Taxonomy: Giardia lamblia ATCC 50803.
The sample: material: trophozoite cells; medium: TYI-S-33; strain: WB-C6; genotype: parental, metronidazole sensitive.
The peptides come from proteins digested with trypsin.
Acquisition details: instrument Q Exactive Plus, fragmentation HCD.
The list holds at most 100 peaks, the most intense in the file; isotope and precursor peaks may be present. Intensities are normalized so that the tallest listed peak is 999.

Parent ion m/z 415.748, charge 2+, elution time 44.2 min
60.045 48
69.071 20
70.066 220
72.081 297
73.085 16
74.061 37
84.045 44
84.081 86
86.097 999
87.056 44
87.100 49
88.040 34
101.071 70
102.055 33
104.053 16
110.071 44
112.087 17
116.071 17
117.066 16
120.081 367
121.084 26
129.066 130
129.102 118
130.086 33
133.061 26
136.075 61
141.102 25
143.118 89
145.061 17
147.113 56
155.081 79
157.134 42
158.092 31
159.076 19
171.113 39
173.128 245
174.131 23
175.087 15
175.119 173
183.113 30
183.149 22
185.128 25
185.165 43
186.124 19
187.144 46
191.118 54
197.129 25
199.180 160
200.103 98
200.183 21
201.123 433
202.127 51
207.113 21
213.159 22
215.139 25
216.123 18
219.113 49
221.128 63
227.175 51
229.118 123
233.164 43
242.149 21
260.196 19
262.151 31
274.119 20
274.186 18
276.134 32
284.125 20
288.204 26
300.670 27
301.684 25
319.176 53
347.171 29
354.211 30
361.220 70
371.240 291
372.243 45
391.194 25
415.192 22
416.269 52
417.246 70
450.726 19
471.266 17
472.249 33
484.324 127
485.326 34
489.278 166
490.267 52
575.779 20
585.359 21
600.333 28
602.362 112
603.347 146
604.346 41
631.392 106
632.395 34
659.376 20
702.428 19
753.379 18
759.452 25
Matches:
#1 AGAFIPVR: 99%
Formula: C39H63N11O9 | Monoisotopic mass: 829.4810 Da | Bond coverage: 7 of 7 | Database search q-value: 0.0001 | Taxon: Giardia intestinalis | Observed mass: 829.481 Da | Order not fixed by the main ion series: none
Ions assigned:
70.066 → immonium P
72.081 → immonium V
73.085 → immonium V isotope
86.097 → immonium L/I
87.100 → immonium L/I isotope
101.071 → a2
112.087 → immonium R-NH3
120.081 → immonium F
121.084 → immonium F isotope
129.066 → b2
158.092 → y1-NH3
175.119 → y1
191.118 → internal AF-CO
197.129 → internal PV
200.103 → b3
219.113 → internal AF
274.186 → y2
276.134 → internal GAF
319.176 → a4
347.171 → b4
354.211 → y3-NH3
371.240 → y3
372.243 → y3 isotope
484.324 → y4
485.326 → y4 isotope
631.392 → y5
632.395 → y5 isotope
702.428 → y6
759.452 → y7